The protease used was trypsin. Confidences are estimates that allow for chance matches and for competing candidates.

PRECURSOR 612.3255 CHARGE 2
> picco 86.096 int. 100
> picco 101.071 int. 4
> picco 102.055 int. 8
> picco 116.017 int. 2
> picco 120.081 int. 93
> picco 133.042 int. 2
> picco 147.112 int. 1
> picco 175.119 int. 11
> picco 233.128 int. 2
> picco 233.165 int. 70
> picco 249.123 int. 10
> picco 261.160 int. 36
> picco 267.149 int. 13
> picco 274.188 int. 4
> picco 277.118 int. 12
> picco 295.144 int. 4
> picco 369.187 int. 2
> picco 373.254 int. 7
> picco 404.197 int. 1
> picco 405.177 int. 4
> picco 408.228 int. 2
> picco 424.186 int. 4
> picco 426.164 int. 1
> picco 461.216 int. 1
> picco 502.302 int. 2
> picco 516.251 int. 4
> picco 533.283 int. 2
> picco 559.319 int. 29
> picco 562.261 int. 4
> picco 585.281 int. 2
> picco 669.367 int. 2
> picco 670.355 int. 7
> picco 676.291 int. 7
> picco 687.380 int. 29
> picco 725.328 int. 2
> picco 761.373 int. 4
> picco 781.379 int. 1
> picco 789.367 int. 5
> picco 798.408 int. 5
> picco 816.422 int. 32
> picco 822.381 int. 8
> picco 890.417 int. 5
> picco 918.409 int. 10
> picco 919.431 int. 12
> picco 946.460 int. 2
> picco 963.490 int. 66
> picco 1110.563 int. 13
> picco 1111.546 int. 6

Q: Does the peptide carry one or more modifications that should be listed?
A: No modifications to list.

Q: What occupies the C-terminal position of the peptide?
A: Arginine, i.e. R.

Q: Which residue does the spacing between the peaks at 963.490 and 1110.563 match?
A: Here the gap is 147.073, a match for phenylalanine (F) with its residue mass of 147.068.

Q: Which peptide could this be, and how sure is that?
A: IFFEQGEVVR, probability 0.99

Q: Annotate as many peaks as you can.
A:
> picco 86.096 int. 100 imm. L/I
> picco 101.071 int. 4 imm. Q
> picco 102.055 int. 8 imm. E
> picco 116.017 int. 2 unassigned
> picco 120.081 int. 93 imm. F
> picco 133.042 int. 2 unassigned
> picco 147.112 int. 1 unassigned
> picco 175.119 int. 11 y1
> picco 233.128 int. 2 unassigned
> picco 233.165 int. 70 a2
> picco 249.123 int. 10 internal FE-CO
> picco 261.160 int. 36 b2
> picco 267.149 int. 13 internal FF-CO
> picco 274.188 int. 4 y2
> picco 277.118 int. 12 internal FE
> picco 295.144 int. 4 internal FF
> picco 369.187 int. 2 unassigned
> picco 373.254 int. 7 y3
> picco 404.197 int. 1 unassigned
> picco 405.177 int. 4 internal FEQ
> picco 408.228 int. 2 b3
> picco 424.186 int. 4 internal FFE
> picco 426.164 int. 1 unassigned
> picco 461.216 int. 1 unassigned
> picco 502.302 int. 2 y4
> picco 516.251 int. 4 unassigned
> picco 533.283 int. 2 unassigned
> picco 559.319 int. 29 y5
> picco 562.261 int. 4 unassigned
> picco 585.281 int. 2 unassigned
> picco 669.367 int. 2 y6-H2O
> picco 670.355 int. 7 y6-NH3
> picco 676.291 int. 7 unassigned
> picco 687.380 int. 29 y6
> picco 725.328 int. 2 unassigned
> picco 761.373 int. 4 unassigned
> picco 781.379 int. 1 unassigned
> picco 789.367 int. 5 unassigned
> picco 798.408 int. 5 y7-H2O
> picco 816.422 int. 32 y7
> picco 822.381 int. 8 unassigned
> picco 890.417 int. 5 unassigned
> picco 918.409 int. 10 unassigned
> picco 919.431 int. 12 unassigned
> picco 946.460 int. 2 y8-NH3
> picco 963.490 int. 66 y8
> picco 1110.563 int. 13 y9
> picco 1111.546 int. 6 unassigned

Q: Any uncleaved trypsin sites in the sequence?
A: No missed sites.

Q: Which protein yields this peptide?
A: Transcription termination/antitermination protein NusG (nusG, P55976, Helicobacter pylori), residues 120 to 129.

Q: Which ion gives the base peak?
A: The signal at m/z 86.096 corresponds to imm. L/I, namely the immonium ion of leucine or isoleucine.